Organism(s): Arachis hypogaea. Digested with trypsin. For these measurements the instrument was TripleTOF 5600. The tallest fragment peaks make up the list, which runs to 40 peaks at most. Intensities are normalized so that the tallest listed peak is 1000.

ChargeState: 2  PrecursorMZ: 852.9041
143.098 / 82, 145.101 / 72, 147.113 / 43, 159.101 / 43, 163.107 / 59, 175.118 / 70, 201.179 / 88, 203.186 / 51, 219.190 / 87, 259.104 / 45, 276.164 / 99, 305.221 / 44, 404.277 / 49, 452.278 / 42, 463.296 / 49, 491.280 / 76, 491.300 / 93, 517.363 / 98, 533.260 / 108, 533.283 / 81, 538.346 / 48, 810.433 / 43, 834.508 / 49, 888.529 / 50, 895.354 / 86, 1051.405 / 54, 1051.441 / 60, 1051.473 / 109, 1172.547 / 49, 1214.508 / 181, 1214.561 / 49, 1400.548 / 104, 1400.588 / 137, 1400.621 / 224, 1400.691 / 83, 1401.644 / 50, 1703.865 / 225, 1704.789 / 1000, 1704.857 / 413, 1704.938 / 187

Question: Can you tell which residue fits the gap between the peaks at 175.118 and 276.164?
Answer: gap=101.046; residue=threonine (T); residue mass=101.048

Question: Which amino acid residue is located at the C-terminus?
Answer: Arginine, written R.

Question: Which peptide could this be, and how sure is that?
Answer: (itraq8)-WYGVSC(cam)DQETR [firm]

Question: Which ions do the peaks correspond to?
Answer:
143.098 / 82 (none), 145.101 / 72 (none), 147.113 / 43 (none), 159.101 / 43 (none), 163.107 / 59 (none), 175.118 / 70 (y1), 201.179 / 88 (none), 203.186 / 51 (none), 219.190 / 87 (none), 259.104 / 45 (none), 276.164 / 99 (y2), 305.221 / 44 (none), 404.277 / 49 (none), 452.278 / 42 (none), 463.296 / 49 (a1), 491.280 / 76 (none), 491.300 / 93 (b1), 517.363 / 98 (none), 533.260 / 108 (y4), 533.283 / 81 (none), 538.346 / 48 (none), 810.433 / 43 (b4), 834.508 / 49 (none), 888.529 / 50 (none), 895.354 / 86 (y7), 1051.405 / 54 (none), 1051.441 / 60 (y9), 1051.473 / 109 (none), 1172.547 / 49 (b7), 1214.508 / 181 (y10), 1214.561 / 49 (none), 1400.548 / 104 (none), 1400.588 / 137 (none), 1400.621 / 224 (none), 1400.691 / 83 (none), 1401.644 / 50 (none), 1703.865 / 225 (none), 1704.789 / 1000 (parent), 1704.857 / 413 (none), 1704.938 / 187 (none)